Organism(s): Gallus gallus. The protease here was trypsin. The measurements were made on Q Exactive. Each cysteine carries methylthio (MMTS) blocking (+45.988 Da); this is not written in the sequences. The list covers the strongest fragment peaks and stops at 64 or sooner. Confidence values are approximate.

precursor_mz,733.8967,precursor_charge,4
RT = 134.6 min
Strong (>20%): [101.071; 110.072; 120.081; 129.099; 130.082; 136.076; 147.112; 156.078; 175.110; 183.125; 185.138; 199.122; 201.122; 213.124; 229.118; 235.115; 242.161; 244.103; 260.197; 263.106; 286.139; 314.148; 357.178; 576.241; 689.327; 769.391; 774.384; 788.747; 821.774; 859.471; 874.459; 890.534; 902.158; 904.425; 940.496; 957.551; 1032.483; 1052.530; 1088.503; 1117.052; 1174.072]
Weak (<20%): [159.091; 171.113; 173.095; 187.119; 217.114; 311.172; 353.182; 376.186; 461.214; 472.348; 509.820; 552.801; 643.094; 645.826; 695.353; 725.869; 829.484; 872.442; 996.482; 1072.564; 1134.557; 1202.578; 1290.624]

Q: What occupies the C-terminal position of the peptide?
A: Lysine [K].

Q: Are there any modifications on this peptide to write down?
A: No, there is none to report.

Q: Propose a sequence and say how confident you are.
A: IDGALVVRPYTPISSDDDKGFVDLVIK
ID confidence: secure
Other possibilities: none

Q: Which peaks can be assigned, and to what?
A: 902.158 = y25+++, 940.496 = y26+++, 120.081 = Imm-F, 147.112 = y1, 201.122 = a2, 859.471 = y23+++, 260.197 = y2, 229.118 = b2, 136.076 = Imm-Y, 286.139 = b3, 821.774 = y22+++, 788.747 = y21+++, 890.534 = y8, 874.459 = y16++, 357.178 = b4, 769.391 = y14++, 472.348 = y4, 509.820 = y9++, 725.869 = y13++

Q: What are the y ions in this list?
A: y1, y2, y4, y8, y9, y13, y14, y16, y21, y22, y23, y25 and y26.